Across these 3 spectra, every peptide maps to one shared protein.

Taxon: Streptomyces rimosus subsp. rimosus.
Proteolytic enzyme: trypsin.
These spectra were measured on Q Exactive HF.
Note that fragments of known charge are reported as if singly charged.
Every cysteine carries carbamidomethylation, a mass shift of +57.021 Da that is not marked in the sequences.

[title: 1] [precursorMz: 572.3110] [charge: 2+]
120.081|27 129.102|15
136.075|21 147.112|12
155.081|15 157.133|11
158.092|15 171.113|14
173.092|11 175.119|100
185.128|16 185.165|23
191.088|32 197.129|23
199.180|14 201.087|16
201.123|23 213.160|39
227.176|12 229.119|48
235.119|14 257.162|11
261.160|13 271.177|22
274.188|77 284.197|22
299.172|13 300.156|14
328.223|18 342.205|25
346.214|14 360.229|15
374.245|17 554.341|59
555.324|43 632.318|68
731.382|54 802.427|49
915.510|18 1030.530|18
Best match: LDLAVWGDVR
How sure: 99%
Other contenders: nothing close
Annotated peaks: 157.13 = internal LA-CO, 158.09 = y1-NH3, 171.11 = internal AV, 175.12 = y1, 185.13 = internal LA, 201.12 = a2, 229.12 = b2, 257.16 = y2-NH3, 274.19 = y2, 284.20 = internal LAV, 300.16 = internal DLA, 342.21 = b3, 632.32 = y5, 731.38 = y6, 802.43 = y7, 915.51 = y8, 1030.53 = y9

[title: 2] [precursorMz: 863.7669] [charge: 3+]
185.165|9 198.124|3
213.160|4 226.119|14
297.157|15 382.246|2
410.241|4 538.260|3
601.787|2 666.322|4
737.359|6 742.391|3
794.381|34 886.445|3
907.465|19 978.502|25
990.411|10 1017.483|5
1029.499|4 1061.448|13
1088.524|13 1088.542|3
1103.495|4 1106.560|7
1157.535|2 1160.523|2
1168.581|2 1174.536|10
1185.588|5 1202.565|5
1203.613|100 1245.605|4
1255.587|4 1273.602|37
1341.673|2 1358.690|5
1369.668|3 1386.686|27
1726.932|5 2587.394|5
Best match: VIGSFTHGSMANALPQAIGAQFTDR
How sure: 99%
Other contenders: nothing close
Annotated peaks: 185.17 = a2, 198.12 = internal PQ-CO, 213.16 = b2, 226.12 = internal PQ, 297.16 = internal PQA, 410.24 = internal ALPQ, 538.26 = y4, 601.79 = b12²⁺, 666.32 = y5, 737.36 = y6, 742.39 = b7, 794.38 = y7, 886.45 = b9, 907.47 = y8, 978.50 = y9, 1017.48 = b10, 1088.52 = b11, 1088.54 = y10-H2O, 1106.56 = y10, 1202.57 = b12, 1203.61 = y11, 1245.61 = y24²⁺, 1255.59 = b13-H2O, 1273.60 = b13, 1358.69 = a14, 1369.67 = b14-NH3, 1386.69 = b14

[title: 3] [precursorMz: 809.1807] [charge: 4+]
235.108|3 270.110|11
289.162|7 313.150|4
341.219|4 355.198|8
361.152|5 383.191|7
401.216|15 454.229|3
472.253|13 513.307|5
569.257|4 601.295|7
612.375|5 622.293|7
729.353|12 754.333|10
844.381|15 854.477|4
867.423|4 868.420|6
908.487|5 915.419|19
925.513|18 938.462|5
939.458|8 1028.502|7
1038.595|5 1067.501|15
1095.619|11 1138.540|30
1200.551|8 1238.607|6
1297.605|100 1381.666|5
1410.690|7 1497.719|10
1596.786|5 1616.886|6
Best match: VLQTAVQNAIGLSGVSVVSLPGDIADQEAPER
How sure: 99%
Other contenders: nothing close
Annotated peaks: 270.11 = internal PGD, 341.22 = b3, 355.20 = internal SLPG, 383.19 = internal LPGD, 401.22 = y3, 454.23 = internal PGDIA, 472.25 = y4, 513.31 = b5, 569.26 = internal PGDIAD, 601.30 = y5, 612.38 = b6, 729.35 = y6, 844.38 = y7, 854.48 = b8, 908.49 = b9-NH3, 915.42 = y8, 925.51 = b9, 1028.50 = y9, 1038.60 = b10, 1095.62 = b11, 1200.55 = y11, 1297.61 = y12, 1410.69 = y13, 1497.72 = y14, 1596.79 = y15

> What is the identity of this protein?
Pyruvate dehydrogenase (Ubiquinone) (poxB, A0ABY3YVT6).

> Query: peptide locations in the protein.
VLQTAVQNAIGLSGVSVVSLPGDIADQEAPER (141-172), LDLAVWGDVR (305-314), VIGSFTHGSMANALPQAIGAQFTDR (403-427).

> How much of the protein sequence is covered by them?
67 of 580 residues, which is 12%.